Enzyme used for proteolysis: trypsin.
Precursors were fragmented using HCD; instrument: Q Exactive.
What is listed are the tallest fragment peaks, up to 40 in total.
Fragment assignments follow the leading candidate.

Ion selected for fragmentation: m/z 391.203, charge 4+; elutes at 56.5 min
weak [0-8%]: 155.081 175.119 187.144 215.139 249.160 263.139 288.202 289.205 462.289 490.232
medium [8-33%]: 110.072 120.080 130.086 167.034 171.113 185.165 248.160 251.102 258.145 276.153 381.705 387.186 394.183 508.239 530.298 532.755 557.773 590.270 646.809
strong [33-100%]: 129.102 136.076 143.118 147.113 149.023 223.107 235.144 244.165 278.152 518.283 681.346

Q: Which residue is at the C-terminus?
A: Residue: lysine (K).

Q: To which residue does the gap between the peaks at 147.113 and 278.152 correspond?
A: The peaks are 131.039 apart, matching methionine (M) with residue mass 131.040.

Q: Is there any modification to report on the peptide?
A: Negative.

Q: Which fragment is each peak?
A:
147.11: y1
278.15: y2
490.23: y4
532.76: y9++
590.27: y10++
646.81: y11++
171.11: b2
129.10: y1-H2O
130.09: y1-NH3
143.12: a2
110.07: imm(H)

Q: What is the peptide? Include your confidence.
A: GLVLDHGSRHPDMK
Confidence in the match: confident
Other possibilities: nothing close

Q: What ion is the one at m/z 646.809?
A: Ion: y11++. m/z: 646.809. Corresponds to the last 11 residues (LDHGSRHPDMK), charge 2+.

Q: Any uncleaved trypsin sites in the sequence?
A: 1, on the C-terminal side of R9.

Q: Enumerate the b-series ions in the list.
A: b2.